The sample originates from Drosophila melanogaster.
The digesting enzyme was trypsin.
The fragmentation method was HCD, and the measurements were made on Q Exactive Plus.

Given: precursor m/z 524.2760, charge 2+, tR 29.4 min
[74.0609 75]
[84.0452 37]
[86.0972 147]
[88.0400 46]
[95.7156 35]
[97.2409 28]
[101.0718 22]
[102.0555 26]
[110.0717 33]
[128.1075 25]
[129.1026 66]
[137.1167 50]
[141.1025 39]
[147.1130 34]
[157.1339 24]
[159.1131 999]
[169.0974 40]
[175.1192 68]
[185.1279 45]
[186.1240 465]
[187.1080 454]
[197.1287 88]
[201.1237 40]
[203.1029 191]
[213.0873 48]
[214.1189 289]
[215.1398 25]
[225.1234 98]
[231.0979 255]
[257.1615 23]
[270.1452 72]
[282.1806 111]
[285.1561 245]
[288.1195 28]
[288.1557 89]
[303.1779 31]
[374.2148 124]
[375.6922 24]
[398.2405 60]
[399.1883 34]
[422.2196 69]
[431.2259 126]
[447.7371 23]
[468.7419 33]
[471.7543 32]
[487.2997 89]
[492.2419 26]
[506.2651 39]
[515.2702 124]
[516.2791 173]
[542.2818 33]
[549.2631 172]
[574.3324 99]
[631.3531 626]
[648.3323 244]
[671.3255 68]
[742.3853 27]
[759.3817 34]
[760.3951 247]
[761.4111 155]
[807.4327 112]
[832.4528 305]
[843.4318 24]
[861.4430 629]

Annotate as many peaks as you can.
ion	m/z
imm T	74.0609
imm E-H2O	84.0452
imm L/I	86.0972
imm Q	101.0718
imm E	102.0555
int. LA-CO	157.1339
a2	159.1131
b2-H2O	169.0974
y1	175.1192
int. LA	185.1279
b2	187.1080
int. VT	201.1237
int. TE-CO	203.1029
int. TE-H2O	213.0873
int. TE	231.0979
b3-H2O	270.1452
int. TEG	288.1195
b3	288.1557
y2	303.1779
y3	374.2148
b4-H2O	399.1883
y8-H2O++	422.2196
y8++	431.2259
y9-H2O++	471.7543
y4	487.2997
precursor-H2O++	515.2702
y5	574.3324
y6	631.3531
y7-H2O	742.3853
y7	760.3951
y8-H2O	843.4318
y8	861.4430

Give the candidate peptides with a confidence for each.
SVTEGSLAQR
P(correct): 0.99
Next best: none
Further peaks fit a co-eluting peptide: NVAIVGGSGSGK/2 at m/z 523.29, with y1 147.1130, b2 214.1189, b3 285.1561, b4 398.2405, y6 492.2419, y7 549.2631, y8 648.3323, y9 761.4111, y10 832.4528